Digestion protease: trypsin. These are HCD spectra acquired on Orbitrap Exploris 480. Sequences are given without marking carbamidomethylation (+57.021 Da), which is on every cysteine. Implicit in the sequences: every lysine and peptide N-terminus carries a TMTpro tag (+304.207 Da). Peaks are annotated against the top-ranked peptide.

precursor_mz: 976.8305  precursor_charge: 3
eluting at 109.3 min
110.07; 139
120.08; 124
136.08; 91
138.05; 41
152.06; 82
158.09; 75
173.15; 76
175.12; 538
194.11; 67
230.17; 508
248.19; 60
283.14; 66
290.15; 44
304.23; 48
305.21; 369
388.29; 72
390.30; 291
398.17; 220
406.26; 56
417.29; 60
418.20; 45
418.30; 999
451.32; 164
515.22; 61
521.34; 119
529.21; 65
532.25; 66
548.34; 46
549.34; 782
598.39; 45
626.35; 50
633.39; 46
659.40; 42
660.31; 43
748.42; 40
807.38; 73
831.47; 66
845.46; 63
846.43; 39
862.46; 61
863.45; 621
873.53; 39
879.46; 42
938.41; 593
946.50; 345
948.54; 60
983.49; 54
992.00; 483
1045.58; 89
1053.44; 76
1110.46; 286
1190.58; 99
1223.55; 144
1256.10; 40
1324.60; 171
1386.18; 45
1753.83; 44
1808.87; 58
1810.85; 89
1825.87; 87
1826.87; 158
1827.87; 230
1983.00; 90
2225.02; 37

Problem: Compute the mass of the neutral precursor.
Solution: It comes to 2927.470 Da, via (m/z − 1.00728) × 3.

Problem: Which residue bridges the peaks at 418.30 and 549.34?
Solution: For a gap of 131.04, the match is methionine (M), with residue mass 131.04.

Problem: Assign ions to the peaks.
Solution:
mz,ion
175.12,y(1)
290.15,y(2)
418.20,y(3)
532.25,y(4)
660.31,y(5)
807.38,y(6)
938.41,y(7)
1053.44,y(8)
1110.46,y(9)
1223.55,y(10)
1324.60,y(11)
1983.00,y(14)
992.00,y(14)(2+)
1190.58,y(18)(2+)
1256.10,y(19)(2+)
418.30,b(1)
549.34,b(2)
831.47,b(5)
946.50,b(6)
158.09,y(1)-NH3
515.22,y(4)-NH3
983.49,y(14)-NH3(2+)
390.30,a(1)
521.34,a(2)
283.14,int PGQ
398.17,int PGQD
659.40,int PEK
873.53,int PEKTI
120.08,imm. F
305.21,tag ion

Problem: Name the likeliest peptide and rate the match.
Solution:
1) LMPGQDPEKTIGDMFQNQDR (prob. 99%)

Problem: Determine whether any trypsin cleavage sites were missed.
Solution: The enzyme failed to cut after K9, giving a count of 1.

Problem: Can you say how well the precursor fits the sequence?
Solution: The error is -2.4 ppm, given a calculated m/z of 976.8328.

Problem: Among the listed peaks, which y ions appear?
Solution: y1, y2, y3, y4, y5, y6, y7, y8, y9, y10, y11, y14, y18 and y19.